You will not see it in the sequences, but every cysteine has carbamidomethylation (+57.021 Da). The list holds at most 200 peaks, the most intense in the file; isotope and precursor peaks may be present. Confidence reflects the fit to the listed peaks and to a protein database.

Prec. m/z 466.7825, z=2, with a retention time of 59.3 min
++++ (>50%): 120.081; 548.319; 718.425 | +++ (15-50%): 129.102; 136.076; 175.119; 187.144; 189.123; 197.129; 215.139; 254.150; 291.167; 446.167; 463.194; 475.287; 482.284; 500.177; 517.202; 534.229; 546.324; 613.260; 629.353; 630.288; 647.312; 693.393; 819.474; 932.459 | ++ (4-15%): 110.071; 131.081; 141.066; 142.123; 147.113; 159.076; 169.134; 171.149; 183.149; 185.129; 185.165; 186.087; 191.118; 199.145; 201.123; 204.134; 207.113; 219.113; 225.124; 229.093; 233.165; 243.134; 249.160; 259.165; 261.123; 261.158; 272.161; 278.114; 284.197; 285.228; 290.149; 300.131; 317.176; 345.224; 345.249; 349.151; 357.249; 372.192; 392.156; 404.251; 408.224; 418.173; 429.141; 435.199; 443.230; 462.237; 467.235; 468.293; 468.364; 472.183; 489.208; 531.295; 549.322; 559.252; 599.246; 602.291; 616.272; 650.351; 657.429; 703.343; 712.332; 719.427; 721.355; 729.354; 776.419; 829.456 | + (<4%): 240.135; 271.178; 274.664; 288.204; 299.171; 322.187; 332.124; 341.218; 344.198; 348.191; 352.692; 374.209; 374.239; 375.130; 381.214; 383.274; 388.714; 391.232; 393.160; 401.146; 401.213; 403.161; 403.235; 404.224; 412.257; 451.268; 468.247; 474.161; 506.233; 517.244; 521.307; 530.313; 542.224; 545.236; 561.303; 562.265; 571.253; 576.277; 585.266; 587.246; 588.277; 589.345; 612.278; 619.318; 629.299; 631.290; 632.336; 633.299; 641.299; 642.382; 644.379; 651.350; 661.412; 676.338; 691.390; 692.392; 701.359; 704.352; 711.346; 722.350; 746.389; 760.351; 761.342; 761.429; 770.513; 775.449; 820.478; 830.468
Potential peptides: {"LTGIPYIR": "confident"}
Precursor mass error: +1.4 ppm
Explained intensity: 26%
Stretches of unproven order: none
Matched peaks: imm(Y) at 136.08, y1 at 175.12, a2 at 187.14, b2-18 at 197.13, b2 at 215.14, b3-18 at 254.15, y2-17 at 271.18, b3 at 272.16, y4(2+) at 274.66, y2 at 288.20, internal-IPY at 374.21, y3 at 451.27, y4-17 at 531.30, y4 at 548.32, y4 M+1 at 549.32, y5-17 at 644.38, y6 at 718.43, y6 M+1 at 719.43, y7 at 819.47, y7 M+1 at 820.48

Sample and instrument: Digestion protease: trypsin. Measured on Orbitrap Exploris 480.